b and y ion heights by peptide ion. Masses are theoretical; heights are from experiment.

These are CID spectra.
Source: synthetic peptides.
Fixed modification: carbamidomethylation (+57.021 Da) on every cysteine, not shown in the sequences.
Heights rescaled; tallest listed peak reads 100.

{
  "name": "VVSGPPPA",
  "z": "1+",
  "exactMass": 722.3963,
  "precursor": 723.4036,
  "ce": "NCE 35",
  "peaks": [
  {"mass": 284.160, "ab": 27, "ann": "y3"},
  {"mass": 381.213, "ab": 100, "ann": "y4"},
  {"mass": 438.235, "ab": 24, "ann": "y5"},
  {"mass": 440.250, "ab": 5, "ann": "b5"},
  {"mass": 525.267, "ab": 62, "ann": "y6"},
  {"mass": 537.303, "ab": 8, "ann": "b6"},
  {"mass": 624.335, "ab": 2, "ann": "y7"},
  {"mass": 634.356, "ab": 3, "ann": "b7"}
]
}

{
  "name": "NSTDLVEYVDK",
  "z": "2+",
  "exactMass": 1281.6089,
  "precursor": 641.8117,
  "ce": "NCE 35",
  "peaks": [
  {"mass": 202.082, "ab": 18, "ann": "b2"},
  {"mass": 262.140, "ab": 23, "ann": "y2"},
  {"mass": 303.130, "ab": 7, "ann": "b3"},
  {"mass": 327.161, "ab": 4, "ann": "y5^2"},
  {"mass": 361.208, "ab": 19, "ann": "y3"},
  {"mass": 376.695, "ab": 1, "ann": "y6^2"},
  {"mass": 418.157, "ab": 20, "ann": "b4"},
  {"mass": 433.237, "ab": 4, "ann": "y7^2"},
  {"mass": 490.750, "ab": 5, "ann": "y8^2"},
  {"mass": 524.271, "ab": 55, "ann": "y4"},
  {"mass": 531.241, "ab": 26, "ann": "b5"},
  {"mass": 541.274, "ab": 35, "ann": "y9^2"},
  {"mass": 584.790, "ab": 36, "ann": "y10^2"},
  {"mass": 630.309, "ab": 76, "ann": "b6"},
  {"mass": 653.314, "ab": 100, "ann": "y5"},
  {"mass": 752.383, "ab": 90, "ann": "y6"},
  {"mass": 759.352, "ab": 24, "ann": "b7"},
  {"mass": 865.467, "ab": 43, "ann": "y7"},
  {"mass": 922.415, "ab": 18, "ann": "b8"},
  {"mass": 980.494, "ab": 70, "ann": "y8"},
  {"mass": 1021.484, "ab": 22, "ann": "b9"},
  {"mass": 1081.541, "ab": 96, "ann": "y9"},
  {"mass": 1136.511, "ab": 13, "ann": "b10"},
  {"mass": 1168.573, "ab": 3, "ann": "y10"}
]
}

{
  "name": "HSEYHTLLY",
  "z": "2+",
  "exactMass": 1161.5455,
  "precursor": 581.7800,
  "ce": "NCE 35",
  "peaks": [
  {"mass": 182.081, "ab": 1, "ann": "y1"},
  {"mass": 225.098, "ab": 1, "ann": "b2"},
  {"mass": 295.165, "ab": 9, "ann": "y2"},
  {"mass": 327.635, "ab": 3, "ann": "b5^2"},
  {"mass": 354.141, "ab": 1, "ann": "b3"},
  {"mass": 378.159, "ab": 14, "ann": "b6^2"},
  {"mass": 434.701, "ab": 52, "ann": "b7^2"},
  {"mass": 469.735, "ab": 4, "ann": "y7^2"},
  {"mass": 491.243, "ab": 100, "ann": "b8^2"},
  {"mass": 509.297, "ab": 2, "ann": "y4"},
  {"mass": 517.204, "ab": 2, "ann": "b4"},
  {"mass": 646.356, "ab": 1, "ann": "y5"},
  {"mass": 654.263, "ab": 5, "ann": "b5"},
  {"mass": 755.311, "ab": 4, "ann": "b6"},
  {"mass": 868.395, "ab": 13, "ann": "b7"},
  {"mass": 938.462, "ab": 1, "ann": "y7"},
  {"mass": 981.479, "ab": 2, "ann": "b8"},
  {"mass": 1025.494, "ab": 3, "ann": "y8"}
]
}

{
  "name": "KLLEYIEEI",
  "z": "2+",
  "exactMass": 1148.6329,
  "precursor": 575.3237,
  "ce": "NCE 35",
  "peaks": [
  {"mass": 242.186, "ab": 3, "ann": "b2"},
  {"mass": 242.660, "ab": 28, "ann": "b4^2"},
  {"mass": 261.145, "ab": 19, "ann": "y2"},
  {"mass": 355.270, "ab": 16, "ann": "b3"},
  {"mass": 390.187, "ab": 27, "ann": "y3"},
  {"mass": 445.255, "ab": 5, "ann": "b7^2"},
  {"mass": 484.313, "ab": 41, "ann": "b4"},
  {"mass": 503.271, "ab": 25, "ann": "y4"},
  {"mass": 509.776, "ab": 79, "ann": "b8^2"},
  {"mass": 647.376, "ab": 36, "ann": "b5"},
  {"mass": 666.334, "ab": 29, "ann": "y5"},
  {"mass": 760.460, "ab": 71, "ann": "b6"},
  {"mass": 795.377, "ab": 13, "ann": "y6"},
  {"mass": 889.503, "ab": 77, "ann": "b7"},
  {"mass": 908.461, "ab": 4, "ann": "y7"},
  {"mass": 1018.546, "ab": 100, "ann": "b8"}
]
}

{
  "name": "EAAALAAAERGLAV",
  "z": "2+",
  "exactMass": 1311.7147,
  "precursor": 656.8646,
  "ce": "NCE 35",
  "peaks": [
  {"mass": 189.123, "ab": 2, "ann": "y2"},
  {"mass": 343.161, "ab": 1, "ann": "b4"},
  {"mass": 359.229, "ab": 3, "ann": "y4"},
  {"mass": 456.245, "ab": 4, "ann": "b5"},
  {"mass": 477.754, "ab": 2, "ann": "b10^2"},
  {"mass": 506.265, "ab": 11, "ann": "b11^2"},
  {"mass": 515.330, "ab": 4, "ann": "y5"},
  {"mass": 521.306, "ab": 4, "ann": "y11^2"},
  {"mass": 527.282, "ab": 18, "ann": "b6"},
  {"mass": 556.825, "ab": 1, "ann": "y12^2"},
  {"mass": 562.807, "ab": 40, "ann": "b12^2"},
  {"mass": 592.343, "ab": 4, "ann": "y13^2"},
  {"mass": 598.320, "ab": 100, "ann": "b7"},
  {"mass": 644.373, "ab": 5, "ann": "y6"},
  {"mass": 669.357, "ab": 4, "ann": "b8"},
  {"mass": 715.410, "ab": 7, "ann": "y7"},
  {"mass": 786.447, "ab": 7, "ann": "y8"},
  {"mass": 798.399, "ab": 3, "ann": "b9"},
  {"mass": 857.484, "ab": 7, "ann": "y9"},
  {"mass": 954.500, "ab": 10, "ann": "b10"},
  {"mass": 970.568, "ab": 2, "ann": "y10"},
  {"mass": 1011.522, "ab": 11, "ann": "b11"},
  {"mass": 1124.606, "ab": 29, "ann": "b12"},
  {"mass": 1195.643, "ab": 2, "ann": "b13"}
]
}

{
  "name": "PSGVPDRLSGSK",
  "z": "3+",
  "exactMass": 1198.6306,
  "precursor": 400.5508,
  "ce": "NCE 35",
  "peaks": [
  {"mass": 147.113, "ab": 2, "ann": "y1"},
  {"mass": 185.092, "ab": 10, "ann": "b2"},
  {"mass": 242.114, "ab": 4, "ann": "b3"},
  {"mass": 291.166, "ab": 1, "ann": "y3"},
  {"mass": 324.195, "ab": 24, "ann": "y6^2"},
  {"mass": 341.182, "ab": 12, "ann": "b4"},
  {"mass": 355.185, "ab": 2, "ann": "b7^2"},
  {"mass": 378.198, "ab": 2, "ann": "y4"},
  {"mass": 430.235, "ab": 48, "ann": "y8^2"},
  {"mass": 455.243, "ab": 2, "ann": "b9^2"},
  {"mass": 479.769, "ab": 5, "ann": "y9^2"},
  {"mass": 483.754, "ab": 2, "ann": "b10^2"},
  {"mass": 491.282, "ab": 2, "ann": "y5"},
  {"mass": 508.280, "ab": 60, "ann": "y10^2"},
  {"mass": 527.270, "ab": 4, "ann": "b11^2"},
  {"mass": 551.796, "ab": 100, "ann": "y11^2"},
  {"mass": 647.383, "ab": 2, "ann": "y6"},
  {"mass": 859.463, "ab": 7, "ann": "y8"}
]
}

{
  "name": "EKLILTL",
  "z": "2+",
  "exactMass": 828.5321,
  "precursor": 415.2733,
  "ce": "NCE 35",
  "peaks": [
  {"mass": 132.102, "ab": 55, "ann": "y1"},
  {"mass": 233.150, "ab": 100, "ann": "y2"},
  {"mass": 242.660, "ab": 5, "ann": "b4^2"},
  {"mass": 258.145, "ab": 7, "ann": "b2"},
  {"mass": 346.234, "ab": 93, "ann": "y3"},
  {"mass": 349.726, "ab": 45, "ann": "b6^2"},
  {"mass": 350.752, "ab": 16, "ann": "y6^2"},
  {"mass": 371.229, "ab": 18, "ann": "b3"},
  {"mass": 459.318, "ab": 9, "ann": "y4"},
  {"mass": 484.313, "ab": 20, "ann": "b4"},
  {"mass": 572.402, "ab": 16, "ann": "y5"},
  {"mass": 597.397, "ab": 11, "ann": "b5"},
  {"mass": 698.445, "ab": 45, "ann": "b6"},
  {"mass": 700.497, "ab": 2, "ann": "y6"}
]
}

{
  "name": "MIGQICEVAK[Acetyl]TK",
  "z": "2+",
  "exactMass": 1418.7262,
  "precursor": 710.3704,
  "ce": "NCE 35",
  "peaks": [
  {"mass": 245.132, "ab": 12, "ann": "b2"},
  {"mass": 248.160, "ab": 10, "ann": "y2"},
  {"mass": 302.153, "ab": 4, "ann": "b3"},
  {"mass": 418.266, "ab": 27, "ann": "y3"},
  {"mass": 430.212, "ab": 19, "ann": "b4"},
  {"mass": 489.303, "ab": 38, "ann": "y4"},
  {"mass": 495.768, "ab": 9, "ann": "y8^2"},
  {"mass": 543.296, "ab": 26, "ann": "b5"},
  {"mass": 559.797, "ab": 6, "ann": "y9^2"},
  {"mass": 588.372, "ab": 62, "ann": "y5"},
  {"mass": 637.318, "ab": 4, "ann": "b11^2"},
  {"mass": 644.850, "ab": 12, "ann": "y11^2"},
  {"mass": 703.327, "ab": 2, "ann": "b6"},
  {"mass": 717.414, "ab": 12, "ann": "y6"},
  {"mass": 832.369, "ab": 5, "ann": "b7"},
  {"mass": 877.445, "ab": 100, "ann": "y7"},
  {"mass": 931.438, "ab": 17, "ann": "b8"},
  {"mass": 990.529, "ab": 57, "ann": "y8"},
  {"mass": 1002.475, "ab": 16, "ann": "b9"},
  {"mass": 1118.587, "ab": 5, "ann": "y9"},
  {"mass": 1172.580, "ab": 19, "ann": "b10"},
  {"mass": 1175.609, "ab": 52, "ann": "y10"},
  {"mass": 1273.628, "ab": 12, "ann": "b11"}
]
}

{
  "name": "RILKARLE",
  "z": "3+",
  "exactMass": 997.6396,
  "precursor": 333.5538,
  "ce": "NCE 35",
  "peaks": [
  {"mass": 135.600, "ab": 4, "ann": "b2^2"},
  {"mass": 148.060, "ab": 7, "ann": "y1"},
  {"mass": 244.645, "ab": 9, "ann": "y4^2"},
  {"mass": 256.189, "ab": 3, "ann": "b4^2"},
  {"mass": 261.145, "ab": 5, "ann": "y2"},
  {"mass": 270.192, "ab": 30, "ann": "b2"},
  {"mass": 291.708, "ab": 10, "ann": "b5^2"},
  {"mass": 308.692, "ab": 12, "ann": "y5^2"},
  {"mass": 365.235, "ab": 7, "ann": "y6^2"},
  {"mass": 369.758, "ab": 13, "ann": "b6^2"},
  {"mass": 383.277, "ab": 77, "ann": "b3"},
  {"mass": 417.246, "ab": 19, "ann": "y3"},
  {"mass": 421.777, "ab": 1, "ann": "y7^2"},
  {"mass": 426.301, "ab": 15, "ann": "b7^2"},
  {"mass": 488.283, "ab": 100, "ann": "y4"},
  {"mass": 511.371, "ab": 12, "ann": "b4"},
  {"mass": 616.378, "ab": 10, "ann": "y5"}
]
}

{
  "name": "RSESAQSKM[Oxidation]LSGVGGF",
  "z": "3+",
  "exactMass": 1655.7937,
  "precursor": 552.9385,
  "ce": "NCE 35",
  "peaks": [
  {"mass": 166.086, "ab": 9, "ann": "y1"},
  {"mass": 223.108, "ab": 5, "ann": "y2"},
  {"mass": 280.129, "ab": 21, "ann": "y3"},
  {"mass": 330.159, "ab": 1, "ann": "b6^2"},
  {"mass": 379.198, "ab": 3, "ann": "y4"},
  {"mass": 436.219, "ab": 8, "ann": "y5"},
  {"mass": 437.723, "ab": 3, "ann": "b8^2"},
  {"mass": 456.236, "ab": 2, "ann": "y9^2"},
  {"mass": 460.215, "ab": 5, "ann": "b4"},
  {"mass": 499.752, "ab": 2, "ann": "y10^2"},
  {"mass": 511.240, "ab": 3, "ann": "b9^2"},
  {"mass": 523.251, "ab": 12, "ann": "y6"},
  {"mass": 531.252, "ab": 14, "ann": "b5"},
  {"mass": 563.782, "ab": 1, "ann": "y11^2"},
  {"mass": 567.782, "ab": 15, "ann": "b10^2"},
  {"mass": 611.298, "ab": 21, "ann": "b11^2"},
  {"mass": 636.335, "ab": 2, "ann": "y7"},
  {"mass": 639.809, "ab": 11, "ann": "b12^2"},
  {"mass": 642.816, "ab": 1, "ann": "y13^2"},
  {"mass": 659.311, "ab": 4, "ann": "b6"},
  {"mass": 689.343, "ab": 100, "ann": "b13^2"},
  {"mass": 707.338, "ab": 2, "ann": "y14^2"},
  {"mass": 717.854, "ab": 24, "ann": "b14^2"},
  {"mass": 746.343, "ab": 74, "ann": "b7"},
  {"mass": 783.371, "ab": 2, "ann": "y8"}
]
}

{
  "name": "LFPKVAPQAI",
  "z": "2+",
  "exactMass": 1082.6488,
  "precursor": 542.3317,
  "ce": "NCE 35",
  "peaks": [
  {"mass": 203.139, "ab": 4, "ann": "y2"},
  {"mass": 261.160, "ab": 35, "ann": "b2"},
  {"mass": 412.255, "ab": 100, "ann": "y8^2"},
  {"mass": 428.250, "ab": 33, "ann": "y4"},
  {"mass": 441.266, "ab": 6, "ann": "b8^2"},
  {"mass": 476.784, "ab": 68, "ann": "b9^2"},
  {"mass": 486.307, "ab": 19, "ann": "b4"},
  {"mass": 499.287, "ab": 5, "ann": "y5"},
  {"mass": 585.376, "ab": 4, "ann": "b5"},
  {"mass": 598.356, "ab": 2, "ann": "y6"},
  {"mass": 656.413, "ab": 30, "ann": "b6"},
  {"mass": 726.451, "ab": 1, "ann": "y7"},
  {"mass": 753.466, "ab": 2, "ann": "b7"},
  {"mass": 823.504, "ab": 95, "ann": "y8"},
  {"mass": 881.524, "ab": 9, "ann": "b8"},
  {"mass": 952.561, "ab": 5, "ann": "b9"}
]
}

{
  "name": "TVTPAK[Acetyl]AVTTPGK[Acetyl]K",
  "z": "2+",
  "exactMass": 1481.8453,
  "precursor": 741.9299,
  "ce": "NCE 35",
  "peaks": [
  {"mass": 302.171, "ab": 3, "ann": "b3"},
  {"mass": 470.261, "ab": 2, "ann": "b5"},
  {"mass": 471.293, "ab": 32, "ann": "y4"},
  {"mass": 507.303, "ab": 1, "ann": "y9^2"},
  {"mass": 542.822, "ab": 1, "ann": "y10^2"},
  {"mass": 572.340, "ab": 12, "ann": "y5"},
  {"mass": 591.348, "ab": 100, "ann": "y11^2"},
  {"mass": 640.366, "ab": 6, "ann": "b6"},
  {"mass": 641.872, "ab": 75, "ann": "y12^2"},
  {"mass": 673.388, "ab": 15, "ann": "y6"},
  {"mass": 711.404, "ab": 7, "ann": "b7"},
  {"mass": 772.456, "ab": 11, "ann": "y7"},
  {"mass": 810.472, "ab": 6, "ann": "b8"},
  {"mass": 843.493, "ab": 15, "ann": "y8"},
  {"mass": 911.520, "ab": 6, "ann": "b9"},
  {"mass": 1012.567, "ab": 10, "ann": "b10"},
  {"mass": 1013.599, "ab": 5, "ann": "y9"},
  {"mass": 1084.636, "ab": 2, "ann": "y10"},
  {"mass": 1181.689, "ab": 20, "ann": "y11"},
  {"mass": 1282.737, "ab": 6, "ann": "y12"},
  {"mass": 1336.747, "ab": 4, "ann": "b13"}
]
}

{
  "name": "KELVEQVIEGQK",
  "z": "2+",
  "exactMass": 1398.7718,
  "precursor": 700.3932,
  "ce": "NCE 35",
  "peaks": [
  {"mass": 258.145, "ab": 16, "ann": "b2"},
  {"mass": 275.171, "ab": 2, "ann": "y2"},
  {"mass": 332.193, "ab": 36, "ann": "y3"},
  {"mass": 371.229, "ab": 11, "ann": "b3"},
  {"mass": 461.235, "ab": 32, "ann": "y4"},
  {"mass": 470.297, "ab": 23, "ann": "b4"},
  {"mass": 563.311, "ab": 2, "ann": "b10^2"},
  {"mass": 571.824, "ab": 3, "ann": "y10^2"},
  {"mass": 574.320, "ab": 37, "ann": "y5"},
  {"mass": 599.340, "ab": 18, "ann": "b5"},
  {"mass": 627.340, "ab": 2, "ann": "b11^2"},
  {"mass": 636.346, "ab": 3, "ann": "y11^2"},
  {"mass": 673.388, "ab": 29, "ann": "y6"},
  {"mass": 727.398, "ab": 8, "ann": "b6"},
  {"mass": 801.446, "ab": 37, "ann": "y7"},
  {"mass": 826.467, "ab": 26, "ann": "b7"},
  {"mass": 930.489, "ab": 100, "ann": "y8"},
  {"mass": 939.551, "ab": 31, "ann": "b8"},
  {"mass": 1029.557, "ab": 55, "ann": "y9"},
  {"mass": 1068.594, "ab": 40, "ann": "b9"},
  {"mass": 1125.615, "ab": 10, "ann": "b10"},
  {"mass": 1142.642, "ab": 67, "ann": "y10"},
  {"mass": 1253.674, "ab": 22, "ann": "b11"},
  {"mass": 1271.684, "ab": 58, "ann": "y11"}
]
}

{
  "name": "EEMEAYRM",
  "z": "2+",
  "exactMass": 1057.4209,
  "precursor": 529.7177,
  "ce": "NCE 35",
  "peaks": [
  {"mass": 150.058, "ab": 1, "ann": "y1"},
  {"mass": 259.092, "ab": 8, "ann": "b2"},
  {"mass": 306.159, "ab": 98, "ann": "y2"},
  {"mass": 390.133, "ab": 3, "ann": "b3"},
  {"mass": 400.675, "ab": 34, "ann": "y6^2"},
  {"mass": 455.192, "ab": 11, "ann": "b7^2"},
  {"mass": 465.196, "ab": 4, "ann": "y7^2"},
  {"mass": 469.223, "ab": 87, "ann": "y3"},
  {"mass": 519.176, "ab": 3, "ann": "b4"},
  {"mass": 540.260, "ab": 100, "ann": "y4"},
  {"mass": 590.213, "ab": 4, "ann": "b5"},
  {"mass": 669.302, "ab": 37, "ann": "y5"},
  {"mass": 753.276, "ab": 3, "ann": "b6"},
  {"mass": 800.343, "ab": 23, "ann": "y6"},
  {"mass": 909.377, "ab": 5, "ann": "b7"}
]
}